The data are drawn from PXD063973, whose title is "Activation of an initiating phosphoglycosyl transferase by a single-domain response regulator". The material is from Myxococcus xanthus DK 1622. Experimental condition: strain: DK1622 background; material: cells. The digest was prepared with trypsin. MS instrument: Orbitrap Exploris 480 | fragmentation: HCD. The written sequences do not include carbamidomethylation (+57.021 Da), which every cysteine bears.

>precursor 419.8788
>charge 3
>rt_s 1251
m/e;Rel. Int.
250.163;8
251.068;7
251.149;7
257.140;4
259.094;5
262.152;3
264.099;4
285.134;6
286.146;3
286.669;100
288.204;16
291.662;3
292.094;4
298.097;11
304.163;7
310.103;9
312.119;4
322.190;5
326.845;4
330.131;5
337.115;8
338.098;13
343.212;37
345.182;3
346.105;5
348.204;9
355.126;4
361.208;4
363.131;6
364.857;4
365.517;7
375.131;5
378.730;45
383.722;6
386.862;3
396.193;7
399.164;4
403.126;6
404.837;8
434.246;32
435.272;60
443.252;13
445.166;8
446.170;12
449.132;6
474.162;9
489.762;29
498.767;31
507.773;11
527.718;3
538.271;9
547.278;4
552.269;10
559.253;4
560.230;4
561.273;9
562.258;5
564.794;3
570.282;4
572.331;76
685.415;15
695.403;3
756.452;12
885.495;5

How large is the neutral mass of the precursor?
1256.615 Da, i.e. (m/z − 1.00728) × 3.

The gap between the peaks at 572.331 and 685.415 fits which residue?
The two peaks differ by 113.084; this matches leucine or isoleucine (L/I), residue mass 113.084.

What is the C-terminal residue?
R, that is, arginine.

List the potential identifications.
ENEEAIHFLR
Conf.: 0.99

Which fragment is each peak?
int. IH 251.149
int. HF-CO 257.140
int. EE 259.094
int. HF 285.134
y4++ 286.669
y2 288.204
int. EEA-H2O 312.119
int. AIH 322.190
int. EEA 330.131
y5++ 343.212
b3-H2O 355.126
y6++ 378.730
y7-H2O++ 434.246
y3 435.272
y7++ 443.252
y8-H2O++ 498.767
y8++ 507.773
y9++ 564.794
y4 572.331
y5 685.415
y6 756.452
y7 885.495

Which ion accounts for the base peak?
The peak at m/z 286.669 is the ion y4++, which here means the last 4 residues (HFLR), charge 2+.